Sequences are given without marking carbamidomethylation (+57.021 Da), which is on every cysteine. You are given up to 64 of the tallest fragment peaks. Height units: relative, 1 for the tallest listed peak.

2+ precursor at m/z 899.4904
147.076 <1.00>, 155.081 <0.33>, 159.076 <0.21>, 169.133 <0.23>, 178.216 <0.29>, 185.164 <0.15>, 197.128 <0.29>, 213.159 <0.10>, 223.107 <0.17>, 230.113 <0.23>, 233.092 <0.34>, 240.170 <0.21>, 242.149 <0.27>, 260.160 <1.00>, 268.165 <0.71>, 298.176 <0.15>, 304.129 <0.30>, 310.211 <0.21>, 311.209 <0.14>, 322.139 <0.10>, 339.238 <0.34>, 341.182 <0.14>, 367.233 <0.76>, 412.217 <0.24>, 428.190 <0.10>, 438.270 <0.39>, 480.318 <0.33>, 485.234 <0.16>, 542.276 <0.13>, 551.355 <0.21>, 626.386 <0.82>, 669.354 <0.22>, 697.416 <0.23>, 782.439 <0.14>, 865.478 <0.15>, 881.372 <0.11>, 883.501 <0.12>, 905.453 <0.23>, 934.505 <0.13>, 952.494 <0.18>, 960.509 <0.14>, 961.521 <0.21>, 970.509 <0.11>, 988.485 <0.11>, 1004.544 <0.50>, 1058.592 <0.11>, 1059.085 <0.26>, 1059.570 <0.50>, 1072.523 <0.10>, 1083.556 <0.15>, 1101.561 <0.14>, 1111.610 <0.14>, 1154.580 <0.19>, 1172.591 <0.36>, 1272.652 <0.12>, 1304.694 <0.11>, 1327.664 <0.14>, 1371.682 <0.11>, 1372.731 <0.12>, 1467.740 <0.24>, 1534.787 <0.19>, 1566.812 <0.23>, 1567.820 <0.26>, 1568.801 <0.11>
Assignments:
  260.160 y2
  147.076 y1
  626.386 y6
  367.233 internal PGLV
  268.165 internal PGL
  1172.591 b11
  480.318 internal PGLVI
  242.149 y2-H2O
  697.416 y7
  669.354 b6
  1154.580 b11-H2O
  952.494 b9-H2O
  485.234 internal LQQD
  865.478 b8-H2O
  1083.556 b10-H2O
  782.439 b7
  1111.610 y11-H2O
  1101.561 b10
  883.501 b8
  1372.731 y13
  970.509 b9
Interpretation: LALQQDLTSMAPGLVIQ, probability 99%
Modifications: none
Molecular formula: C79H136N20O25S
Precursor mass error: -2.4 ppm
Bonds covered: 9 of 16
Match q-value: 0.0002
Peptide ends: one end was not made by the enzyme
Order taken from the database: L1-Q4, Q5-D6, P12-V15

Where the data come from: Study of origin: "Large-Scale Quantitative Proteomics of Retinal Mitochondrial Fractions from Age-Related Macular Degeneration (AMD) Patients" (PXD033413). This sample is of Homo sapiens origin. Label-free quantitative proteomics of organelle (mitochondria)-enriched fractions of retinal pigment epithelium from human donor eyes, comparing donors without AMD (Minnesota Grading System stage 1) with donors with early AMD (stage 2). The aim is to find dysregulation of the RPE mitochondrial proteome during the transition from healthy aging to early AMD. Experimental condition: material: retinal pigment epithelium, organelle-enriched fraction; clinical group: early AMD (Minnesota Grading System stage 2). Proteolysis: trypsin. Instrument: Orbitrap Fusion Lumos.